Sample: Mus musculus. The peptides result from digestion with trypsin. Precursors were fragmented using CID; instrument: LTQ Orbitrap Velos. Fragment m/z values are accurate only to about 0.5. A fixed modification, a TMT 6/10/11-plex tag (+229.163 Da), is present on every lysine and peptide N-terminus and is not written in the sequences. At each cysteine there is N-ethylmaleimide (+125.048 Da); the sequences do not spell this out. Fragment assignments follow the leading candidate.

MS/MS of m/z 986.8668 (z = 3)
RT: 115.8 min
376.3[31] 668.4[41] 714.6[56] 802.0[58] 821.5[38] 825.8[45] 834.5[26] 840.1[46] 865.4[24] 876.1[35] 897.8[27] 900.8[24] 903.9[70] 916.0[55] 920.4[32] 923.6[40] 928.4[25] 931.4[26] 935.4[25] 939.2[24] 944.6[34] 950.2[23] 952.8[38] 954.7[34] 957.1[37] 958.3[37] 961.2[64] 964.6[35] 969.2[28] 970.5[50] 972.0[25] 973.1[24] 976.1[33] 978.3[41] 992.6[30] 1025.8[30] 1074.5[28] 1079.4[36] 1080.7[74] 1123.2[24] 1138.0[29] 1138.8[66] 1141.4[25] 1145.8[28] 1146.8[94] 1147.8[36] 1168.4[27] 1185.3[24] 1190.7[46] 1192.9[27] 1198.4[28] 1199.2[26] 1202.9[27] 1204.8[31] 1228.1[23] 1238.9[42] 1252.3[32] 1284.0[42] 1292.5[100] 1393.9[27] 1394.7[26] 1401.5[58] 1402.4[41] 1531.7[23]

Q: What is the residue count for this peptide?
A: It contains 19 residues.

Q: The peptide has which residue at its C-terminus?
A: Lysine (K)

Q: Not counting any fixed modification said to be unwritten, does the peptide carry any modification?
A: No, there is none to report.

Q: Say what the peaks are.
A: 376.3 is y_1, 668.4 is y_3, 714.6 is y_8^2, 920.4 is y_12^2, 1284.0 is y_18^2, 1190.7 is b_8, 1531.7 is b_11, 1228.1 is b_17^2, 1292.5 is b_18^2

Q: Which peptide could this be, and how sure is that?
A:
* YGISLCQAILDETKGDYEK (almost certain)

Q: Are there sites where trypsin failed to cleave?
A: 1 missed: after K14.